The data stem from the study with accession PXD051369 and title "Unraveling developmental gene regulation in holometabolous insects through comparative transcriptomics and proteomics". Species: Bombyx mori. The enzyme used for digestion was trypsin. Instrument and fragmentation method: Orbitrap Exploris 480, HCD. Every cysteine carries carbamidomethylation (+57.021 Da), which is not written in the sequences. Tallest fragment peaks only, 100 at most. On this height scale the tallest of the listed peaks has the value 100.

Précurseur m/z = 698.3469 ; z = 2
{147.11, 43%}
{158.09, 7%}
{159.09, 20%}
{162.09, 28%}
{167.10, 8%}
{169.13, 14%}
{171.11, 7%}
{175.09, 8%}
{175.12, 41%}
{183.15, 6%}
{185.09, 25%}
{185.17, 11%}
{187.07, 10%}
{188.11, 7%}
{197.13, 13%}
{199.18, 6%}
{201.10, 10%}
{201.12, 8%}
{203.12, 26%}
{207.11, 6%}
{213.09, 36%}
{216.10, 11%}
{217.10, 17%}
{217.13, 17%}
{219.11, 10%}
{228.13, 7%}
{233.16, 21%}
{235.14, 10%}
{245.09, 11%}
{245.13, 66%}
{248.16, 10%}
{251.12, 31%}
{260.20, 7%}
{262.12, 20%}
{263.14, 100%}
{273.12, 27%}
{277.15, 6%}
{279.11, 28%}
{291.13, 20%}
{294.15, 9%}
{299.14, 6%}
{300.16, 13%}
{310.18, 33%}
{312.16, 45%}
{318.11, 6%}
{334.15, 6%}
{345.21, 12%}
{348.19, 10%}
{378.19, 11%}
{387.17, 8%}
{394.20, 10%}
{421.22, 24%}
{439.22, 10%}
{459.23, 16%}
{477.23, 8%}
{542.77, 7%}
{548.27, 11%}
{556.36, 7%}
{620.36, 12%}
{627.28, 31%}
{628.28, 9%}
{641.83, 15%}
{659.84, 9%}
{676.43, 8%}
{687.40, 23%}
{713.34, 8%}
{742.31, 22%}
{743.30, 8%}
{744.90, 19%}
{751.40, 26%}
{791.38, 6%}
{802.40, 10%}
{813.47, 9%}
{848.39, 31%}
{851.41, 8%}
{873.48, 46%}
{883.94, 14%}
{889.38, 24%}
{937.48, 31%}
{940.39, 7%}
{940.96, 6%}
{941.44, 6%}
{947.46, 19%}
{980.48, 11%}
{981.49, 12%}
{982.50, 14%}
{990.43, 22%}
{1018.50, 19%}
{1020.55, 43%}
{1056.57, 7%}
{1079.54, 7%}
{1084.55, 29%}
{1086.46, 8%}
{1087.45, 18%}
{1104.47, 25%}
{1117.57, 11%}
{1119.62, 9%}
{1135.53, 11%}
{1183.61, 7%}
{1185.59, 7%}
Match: FMVAVGGWAEGGSK (90%)
Modified residues: none
Chemical formula: C63H94N16O18S
Calculated mass: 1394.6653 Da
Neutral mass: 1394.679 Da
Residues the ladder does not order: F1-M2, G7-W8, G11-S13
Peak annotations: 147.11 is y1 | 159.09 is imm W | 251.12 is a2 | 279.11 is b2 | 348.19 is y4 | 378.19 is b3 | 459.23 is y5-H2O | 477.23 is y5 | 548.27 is y6 | 791.38 is y8 | 848.39 is y9 | 947.46 is y10 | 1018.50 is y11 | 1117.57 is y12